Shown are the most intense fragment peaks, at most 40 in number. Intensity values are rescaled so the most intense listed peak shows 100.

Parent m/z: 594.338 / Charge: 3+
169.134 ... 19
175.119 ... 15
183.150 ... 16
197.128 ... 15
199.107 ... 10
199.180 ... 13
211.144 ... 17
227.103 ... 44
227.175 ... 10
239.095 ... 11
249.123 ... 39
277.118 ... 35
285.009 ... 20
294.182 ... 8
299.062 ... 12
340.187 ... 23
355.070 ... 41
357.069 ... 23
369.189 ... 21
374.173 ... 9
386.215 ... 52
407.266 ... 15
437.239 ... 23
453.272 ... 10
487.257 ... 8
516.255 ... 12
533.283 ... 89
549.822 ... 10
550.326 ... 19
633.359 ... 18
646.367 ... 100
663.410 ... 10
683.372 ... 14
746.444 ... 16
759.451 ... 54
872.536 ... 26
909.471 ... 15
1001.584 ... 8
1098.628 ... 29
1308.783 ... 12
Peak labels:
* 175.119 = y1 +R
* 386.215 = y3 +PN
* 533.283 = y4 +F
* 646.367 = y5 +I
* 759.451 = y6 +L
* 872.536 = y7 +I
* 1001.584 = y8 +E
* 1098.628 = y9 +P
* 549.822 = y9^2
* 277.118 = b2 +FE
* 374.173 = b3 +P
* 683.372 = b6 +VPL
* 909.471 = b8 +PE
* 369.189 = y3-NH3
* 516.255 = y4-NH3
* 249.123 = a2
* 169.134 = PV-CO internal
* 183.150 = PL-CO internal
* 197.128 = PV internal
* 199.107 = EP-CO internal
* 199.180 = IL-CO internal
* 211.144 = PL internal
* 227.103 = EP internal
* 227.175 = IL internal
* 294.182 = PVP internal
* 340.187 = LPE internal
* 407.266 = PVPL internal
* 437.239 = PLPE internal
* 453.272 = LPEI internal
* 550.326 = PLPEI internal
* 633.359 = PVPLPE internal
* 663.410 = PLPEIL internal
Best hit: FEPVPLPEILIFPNR 99%
Formula: C87H133N19O21; Theoretical neutral mass: 1779.9923 Da; Matched intensity: 85%; Protein match: McrD (methyl-coenzyme M reductase operon protein D) (mcrD, A0AAT8XUI9); Protein positions: 6-20; Measured neutral mass: 1779.992 Da; Order not shown by the fragments: F1-E2, V4-L6, P13-N14

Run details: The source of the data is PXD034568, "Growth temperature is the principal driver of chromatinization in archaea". The sample: organism: Methanomassiliicoccus luminyensis; strain: DSM 25720; material: cells; extract: whole cell extract; time: 10 days growth. Proteins were digested with trypsin. Measured on Q Exactive (HCD).